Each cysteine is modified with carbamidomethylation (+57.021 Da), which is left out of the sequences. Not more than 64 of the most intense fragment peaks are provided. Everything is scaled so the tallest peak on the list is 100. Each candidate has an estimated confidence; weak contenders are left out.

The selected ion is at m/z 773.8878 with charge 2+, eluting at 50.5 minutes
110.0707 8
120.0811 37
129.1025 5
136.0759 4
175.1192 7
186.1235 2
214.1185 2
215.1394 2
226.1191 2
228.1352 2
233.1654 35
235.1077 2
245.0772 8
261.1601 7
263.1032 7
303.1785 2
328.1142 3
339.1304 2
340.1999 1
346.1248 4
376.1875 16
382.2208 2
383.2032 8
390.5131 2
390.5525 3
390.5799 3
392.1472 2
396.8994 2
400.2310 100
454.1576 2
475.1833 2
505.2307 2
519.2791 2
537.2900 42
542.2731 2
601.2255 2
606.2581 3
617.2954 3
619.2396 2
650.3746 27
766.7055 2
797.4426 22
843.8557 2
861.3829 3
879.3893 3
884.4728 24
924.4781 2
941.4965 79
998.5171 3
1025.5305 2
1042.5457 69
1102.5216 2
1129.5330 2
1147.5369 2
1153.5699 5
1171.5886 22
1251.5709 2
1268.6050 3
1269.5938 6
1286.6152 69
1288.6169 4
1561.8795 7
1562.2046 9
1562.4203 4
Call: LFDETGSFLHPGAR
Reliability: 99%
Modifications: none
Chemical formula: C70H103N19O21
Monoisotopic mass: 1545.7576 Da
Precursor mass error: +2.2 ppm
Share of listed intensity explained: 88%
Bonds covered: 11 of 13
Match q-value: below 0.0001
Order taken from the database: L1-F2, G12-A13
Explained peaks: 175.12 [y1], 303.18 [y3], 400.23 [y4], 537.29 [y5], 650.37 [y6], 797.44 [y7], 884.47 [y8], 941.50 [y9], 1042.55 [y10], 1171.59 [y11], 1286.62 [y12], 261.16 [b2], 376.19 [b3], 505.23 [b4], 1147.54 [b10], 382.22 [y4-18], 383.20 [y4-17], 924.48 [y9-17], 1153.57 [y11-18], 1268.61 [y12-18], 1269.59 [y12-17], 879.39 [b8-18], 1129.53 [b10-18], 233.17 [a2], 226.12 [internal PGA], 235.11 [internal SF], 245.08 [internal DE], 263.10 [internal FD], 328.11 [internal DET-18], 346.12 [internal DET], 392.15 [internal FDE], 110.07 [imm H], 120.08 [imm F]

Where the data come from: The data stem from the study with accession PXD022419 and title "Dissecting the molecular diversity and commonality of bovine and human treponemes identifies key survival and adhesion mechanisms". Conditions of this sample: organism: Treponema phagedenis; material: cell pellet. Proteins were subjected to digestion with trypsin. Instrument for these spectra: Q Exactive.